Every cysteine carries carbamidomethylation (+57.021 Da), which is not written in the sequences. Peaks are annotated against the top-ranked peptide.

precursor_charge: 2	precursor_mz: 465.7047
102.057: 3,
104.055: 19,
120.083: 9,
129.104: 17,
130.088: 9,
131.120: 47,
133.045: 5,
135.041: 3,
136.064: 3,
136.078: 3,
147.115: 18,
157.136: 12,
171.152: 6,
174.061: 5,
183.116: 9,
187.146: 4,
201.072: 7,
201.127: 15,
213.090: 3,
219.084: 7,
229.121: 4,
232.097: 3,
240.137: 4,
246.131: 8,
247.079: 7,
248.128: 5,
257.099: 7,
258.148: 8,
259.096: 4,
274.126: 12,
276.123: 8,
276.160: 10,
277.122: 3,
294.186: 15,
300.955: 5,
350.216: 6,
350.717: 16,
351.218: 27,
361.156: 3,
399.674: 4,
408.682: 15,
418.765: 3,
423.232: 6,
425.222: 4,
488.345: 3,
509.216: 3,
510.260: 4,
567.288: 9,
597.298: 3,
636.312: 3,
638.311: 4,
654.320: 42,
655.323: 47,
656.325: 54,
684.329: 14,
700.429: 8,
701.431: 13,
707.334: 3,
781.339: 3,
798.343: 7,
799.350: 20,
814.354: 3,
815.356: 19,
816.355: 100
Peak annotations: {"y1": 147.115, "y2": 294.186, "y4": 510.260, "y5": 597.298, "y6": 684.329, "y7": 799.350, "b2": 247.079, "y1-H2O": 129.104, "y1-NH3": 130.088, "y7-H2O": 781.339, "a2": 219.084, "imm. M": 104.055, "imm. F": 120.083}
Hits:
1) MDSSTDFK (confidence 0.99)
PTMs: none | Monoisotopic mass: 929.3800 Da | Matched intensity: 19% | Bond coverage: 6 of 7 | Source protein: Large ribosomal subunit protein bL31B (rpmE2, A0A1D2LJ72) | Species: Brochothrix thermosphacta | Observed mass: 929.395 Da | Specificity: one end was not made by the enzyme | Order not shown by the fragments: T5-D6

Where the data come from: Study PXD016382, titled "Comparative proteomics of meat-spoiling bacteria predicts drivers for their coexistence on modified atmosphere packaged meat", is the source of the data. Experimental condition: material: bacterial cells; medium: meat simulation medium; time: exponential growth phase. Enzyme: trypsin. Peptides were fragmented with HCD and the spectra were recorded on Q Exactive HF-X.